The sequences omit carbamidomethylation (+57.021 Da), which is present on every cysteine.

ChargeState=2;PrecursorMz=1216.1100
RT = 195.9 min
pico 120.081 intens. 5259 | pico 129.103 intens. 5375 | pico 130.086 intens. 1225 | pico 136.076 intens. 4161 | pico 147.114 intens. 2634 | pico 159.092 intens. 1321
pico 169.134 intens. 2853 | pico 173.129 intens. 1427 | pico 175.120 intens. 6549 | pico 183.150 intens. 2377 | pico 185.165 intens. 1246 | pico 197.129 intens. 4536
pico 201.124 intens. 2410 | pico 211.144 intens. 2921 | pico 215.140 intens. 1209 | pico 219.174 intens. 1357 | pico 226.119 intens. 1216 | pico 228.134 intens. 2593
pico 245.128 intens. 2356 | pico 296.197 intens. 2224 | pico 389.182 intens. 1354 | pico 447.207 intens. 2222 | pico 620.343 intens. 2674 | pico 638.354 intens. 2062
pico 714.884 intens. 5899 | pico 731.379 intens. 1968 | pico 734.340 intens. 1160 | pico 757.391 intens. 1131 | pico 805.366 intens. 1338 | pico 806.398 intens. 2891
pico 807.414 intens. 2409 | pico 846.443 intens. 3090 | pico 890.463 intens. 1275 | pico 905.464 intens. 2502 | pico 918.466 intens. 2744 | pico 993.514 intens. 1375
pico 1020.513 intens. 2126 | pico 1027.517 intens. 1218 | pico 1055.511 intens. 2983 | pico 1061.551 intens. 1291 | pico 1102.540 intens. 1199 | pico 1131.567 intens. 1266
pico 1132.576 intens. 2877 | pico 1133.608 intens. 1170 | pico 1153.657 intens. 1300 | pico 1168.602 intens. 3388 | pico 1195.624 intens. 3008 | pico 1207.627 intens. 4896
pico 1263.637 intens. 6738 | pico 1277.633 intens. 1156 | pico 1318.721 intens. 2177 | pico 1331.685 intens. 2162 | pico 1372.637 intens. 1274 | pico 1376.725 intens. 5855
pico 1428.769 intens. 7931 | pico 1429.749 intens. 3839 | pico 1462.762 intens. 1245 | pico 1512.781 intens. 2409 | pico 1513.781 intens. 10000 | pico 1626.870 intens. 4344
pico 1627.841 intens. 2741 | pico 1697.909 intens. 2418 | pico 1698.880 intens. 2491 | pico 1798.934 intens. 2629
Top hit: MPFAWTAIHLMNIVSSAGSLER (0.99)
Chemical formula: C109H171N29O30S2
Precursor error: -5.5 ppm
Intensity explained: 48%
Cleavages seen: 11 of 21
Organism: Homo sapiens
Measured neutral mass: 2430.205 Da
Stretches of unproven order: M1-A4, N12-I13, S15-E21
Labelled peaks:
pico 120.081 intens. 5259 "imm(F)" | pico 129.103 intens. 5375 "unknown" | pico 130.086 intens. 1225 "unknown" | pico 136.076 intens. 4161 "unknown" | pico 147.114 intens. 2634 "unknown" | pico 159.092 intens. 1321 "imm(W)"
pico 169.134 intens. 2853 "unknown" | pico 173.129 intens. 1427 "internal SL-28" | pico 175.120 intens. 6549 "y1" | pico 183.150 intens. 2377 "unknown" | pico 185.165 intens. 1246 "unknown" | pico 197.129 intens. 4536 "unknown"
pico 201.124 intens. 2410 "internal SL" | pico 211.144 intens. 2921 "unknown" | pico 215.140 intens. 1209 "unknown" | pico 219.174 intens. 1357 "unknown" | pico 226.119 intens. 1216 "unknown" | pico 228.134 intens. 2593 "internal NI"
pico 245.128 intens. 2356 "internal PF" | pico 296.197 intens. 2224 "unknown" | pico 389.182 intens. 1354 "unknown" | pico 447.207 intens. 2222 "b4" | pico 620.343 intens. 2674 "unknown" | pico 638.354 intens. 2062 "unknown"
pico 714.884 intens. 5899 "unknown" | pico 731.379 intens. 1968 "unknown" | pico 734.340 intens. 1160 "b6" | pico 757.391 intens. 1131 "y14(2+)" | pico 805.366 intens. 1338 "b7" | pico 806.398 intens. 2891 "y8"
pico 807.414 intens. 2409 "unknown" | pico 846.443 intens. 3090 "unknown" | pico 890.463 intens. 1275 "a8" | pico 905.464 intens. 2502 "y9" | pico 918.466 intens. 2744 "b8" | pico 993.514 intens. 1375 "unknown"
pico 1020.513 intens. 2126 "unknown" | pico 1027.517 intens. 1218 "a9" | pico 1055.511 intens. 2983 "b9" | pico 1061.551 intens. 1291 "unknown" | pico 1102.540 intens. 1199 "unknown" | pico 1131.567 intens. 1266 "unknown"
pico 1132.576 intens. 2877 "y11" | pico 1133.608 intens. 1170 "unknown" | pico 1153.657 intens. 1300 "unknown" | pico 1168.602 intens. 3388 "b10" | pico 1195.624 intens. 3008 "unknown" | pico 1207.627 intens. 4896 "p-17(2+)"
pico 1263.637 intens. 6738 "y12" | pico 1277.633 intens. 1156 "unknown" | pico 1318.721 intens. 2177 "unknown" | pico 1331.685 intens. 2162 "unknown" | pico 1372.637 intens. 1274 "unknown" | pico 1376.725 intens. 5855 "y13"
pico 1428.769 intens. 7931 "unknown" | pico 1429.749 intens. 3839 "unknown" | pico 1462.762 intens. 1245 "unknown" | pico 1512.781 intens. 2409 "unknown" | pico 1513.781 intens. 10000 "y14" | pico 1626.870 intens. 4344 "y15"
pico 1627.841 intens. 2741 "unknown" | pico 1697.909 intens. 2418 "y16" | pico 1698.880 intens. 2491 "unknown" | pico 1798.934 intens. 2629 "y17"

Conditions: Sample from Homo sapiens. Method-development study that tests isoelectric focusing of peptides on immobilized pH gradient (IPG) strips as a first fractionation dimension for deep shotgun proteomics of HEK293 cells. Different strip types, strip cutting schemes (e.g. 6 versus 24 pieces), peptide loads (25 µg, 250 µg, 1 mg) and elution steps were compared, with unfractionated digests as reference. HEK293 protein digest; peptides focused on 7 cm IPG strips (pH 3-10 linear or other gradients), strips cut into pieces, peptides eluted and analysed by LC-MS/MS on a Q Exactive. Recorded for this sample: run type: fraction series; strain: HEK293; material: cells; dose: 250 µg peptide; fraction: 06. Protease: trypsin. Spectra were acquired by HCD fragmentation.